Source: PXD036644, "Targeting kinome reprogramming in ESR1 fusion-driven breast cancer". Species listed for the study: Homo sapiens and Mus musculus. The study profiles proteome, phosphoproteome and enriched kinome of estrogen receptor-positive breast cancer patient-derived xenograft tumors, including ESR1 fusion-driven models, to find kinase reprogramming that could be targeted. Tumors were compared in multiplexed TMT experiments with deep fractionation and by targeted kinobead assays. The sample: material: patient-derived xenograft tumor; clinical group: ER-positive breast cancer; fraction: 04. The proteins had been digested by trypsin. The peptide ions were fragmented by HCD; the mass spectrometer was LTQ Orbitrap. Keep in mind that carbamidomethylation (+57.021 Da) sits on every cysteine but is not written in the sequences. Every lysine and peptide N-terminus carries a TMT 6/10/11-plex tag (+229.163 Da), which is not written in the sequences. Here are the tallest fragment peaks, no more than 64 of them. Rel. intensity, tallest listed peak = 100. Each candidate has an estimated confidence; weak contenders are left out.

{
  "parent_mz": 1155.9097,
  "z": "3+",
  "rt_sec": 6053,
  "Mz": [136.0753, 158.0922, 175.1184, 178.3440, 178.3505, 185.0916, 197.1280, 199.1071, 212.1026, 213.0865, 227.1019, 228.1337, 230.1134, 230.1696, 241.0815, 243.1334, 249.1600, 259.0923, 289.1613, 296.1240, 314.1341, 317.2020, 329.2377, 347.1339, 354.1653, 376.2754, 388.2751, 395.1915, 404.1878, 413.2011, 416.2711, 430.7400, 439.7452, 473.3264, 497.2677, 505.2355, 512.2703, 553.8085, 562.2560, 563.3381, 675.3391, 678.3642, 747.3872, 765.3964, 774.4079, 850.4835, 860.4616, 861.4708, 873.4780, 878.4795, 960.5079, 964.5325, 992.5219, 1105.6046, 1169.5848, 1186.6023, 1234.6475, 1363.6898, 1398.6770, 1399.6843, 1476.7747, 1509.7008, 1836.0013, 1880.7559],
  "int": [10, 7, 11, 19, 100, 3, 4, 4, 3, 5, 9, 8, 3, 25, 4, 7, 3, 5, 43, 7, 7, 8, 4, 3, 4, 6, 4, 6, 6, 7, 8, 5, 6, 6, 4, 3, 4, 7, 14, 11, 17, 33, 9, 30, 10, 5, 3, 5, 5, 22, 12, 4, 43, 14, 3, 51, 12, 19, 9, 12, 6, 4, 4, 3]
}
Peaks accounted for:
y1 +R 175.1184
y3 +GG 289.1613
y4 +D 404.1878
y5 +T 505.2355
y6 +G 562.2560
y7 +L 675.3391
y8 +V 774.4079
y9 +V 873.4780
y10 +S 960.5079
y12 +PE 1186.6023
y14 +PD 1398.6770
b1 +S 317.2020
b2 +V 416.2711
b3 +F 563.3381
b4 +D 678.3642
b5 +S 765.3964
b6 +L 878.4795
b7 +N 992.5219
b8 +L 1105.6046
b9 +E 1234.6475
b10 +E 1363.6898
b11 +I 1476.7747
y1-NH3 158.0922
y12-NH3 1169.5848
y15-NH3 1509.7008
b5-H2O 747.3872
b6-H2O 860.4616
a2 388.2751
a6 850.4835
a7 964.5325
internal PD-CO 185.0916
internal PE-CO 199.1071
internal PD 213.0865
internal PE 227.1019
internal LN 228.1337
internal EE-H2O 241.0815
internal LE 243.1334
internal EE 259.0923
internal PES-H2O 296.1240
internal PES 314.1341
internal PESV 413.2011
internal PESVV 512.2703
immonium Y 136.0753
cleaved tag 230.1696
y14 isotope 1399.6843
Candidate: SVFDSLNLEEIYNSVQPDPESVVLGTDGGR
Probability: 99%
Other possibilities: none close
Modifications: only the fixed ones
Elemental formula: C148[13C]4H238N37[15N]O54
Calculated mass: 3464.7150 Da
Error: -2.2 ppm
Intensity explained: 73%
Backbone bonds with an ion: 22 of 29
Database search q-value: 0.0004
Neutral mass: 3464.707 Da
Cleavage: one end was not made by the enzyme